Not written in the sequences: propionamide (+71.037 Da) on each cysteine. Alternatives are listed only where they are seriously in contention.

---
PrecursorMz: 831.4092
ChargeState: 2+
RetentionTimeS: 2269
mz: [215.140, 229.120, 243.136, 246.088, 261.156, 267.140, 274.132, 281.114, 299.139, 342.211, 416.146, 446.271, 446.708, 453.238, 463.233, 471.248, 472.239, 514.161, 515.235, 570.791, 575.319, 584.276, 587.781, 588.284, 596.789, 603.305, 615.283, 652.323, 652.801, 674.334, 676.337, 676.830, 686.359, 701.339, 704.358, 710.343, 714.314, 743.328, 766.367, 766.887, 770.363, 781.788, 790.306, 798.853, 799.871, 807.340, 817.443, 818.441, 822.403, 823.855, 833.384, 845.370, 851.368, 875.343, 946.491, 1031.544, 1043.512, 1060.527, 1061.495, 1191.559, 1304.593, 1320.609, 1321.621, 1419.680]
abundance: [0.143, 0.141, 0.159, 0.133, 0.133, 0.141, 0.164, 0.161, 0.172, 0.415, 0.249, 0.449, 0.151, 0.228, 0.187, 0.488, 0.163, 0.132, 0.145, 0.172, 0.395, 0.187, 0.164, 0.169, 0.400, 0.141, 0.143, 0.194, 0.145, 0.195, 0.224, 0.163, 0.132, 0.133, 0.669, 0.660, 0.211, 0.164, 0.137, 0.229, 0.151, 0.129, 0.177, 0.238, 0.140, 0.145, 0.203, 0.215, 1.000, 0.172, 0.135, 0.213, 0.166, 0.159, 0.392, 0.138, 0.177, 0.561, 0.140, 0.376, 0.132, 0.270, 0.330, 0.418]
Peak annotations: 261.156 is y(2), 446.271 is y(4), 575.319 is y(5), 704.358 is y(6), 817.443 is y(7), 946.491 is y(8), 1060.527 is y(9), 1191.559 is y(10), 1320.609 is y(11), 1419.680 is y(12), 710.343 is y(12)++, 766.887 is y(13)++, 243.136 is b(2), 471.248 is b(4), 845.370 is b(7), 701.339 is b(12)++, 686.359 is y(6)-H2O, 1043.512 is y(9)-NH3, 587.781 is y(10)-NH3++, 453.238 is b(4)-H2O, 584.276 is b(5)-H2O, 215.140 is a(2), 822.403 is precursor-H2O++, 229.120 is int VE, 588.284 is y(10)-NH3++ 13C, 818.441 is y(7) 13C, 1321.621 is y(11) 13C
Suggested sequence: EIVEMNEIEEGKNK
P(correct): 99%
Alternatives: -
PTMs: none | Molecular formula: C69H116N18O27S | Calculated monoisotopic mass: 1660.7978 Da | Error: +3.6 ppm | Matched intensity: 57% | Source protein: STE20-like serine/threonine-protein kinase (SLK, Q9H2G2) | Location: 604-617 | Organism: Homo sapiens | Neutral mass: 1660.804 Da | Order taken from the database: G11-K12, N13-K14

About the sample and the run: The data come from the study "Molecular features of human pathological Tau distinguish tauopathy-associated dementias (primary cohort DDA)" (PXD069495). The sample derives from Homo sapiens. Experimental condition: material: cerebral cortex; clinical group: chronic traumatic encephalopathy; extract: sarkosyl-insoluble fraction. The protease used was trypsin. Instrument of acquisition: timsTOF Pro.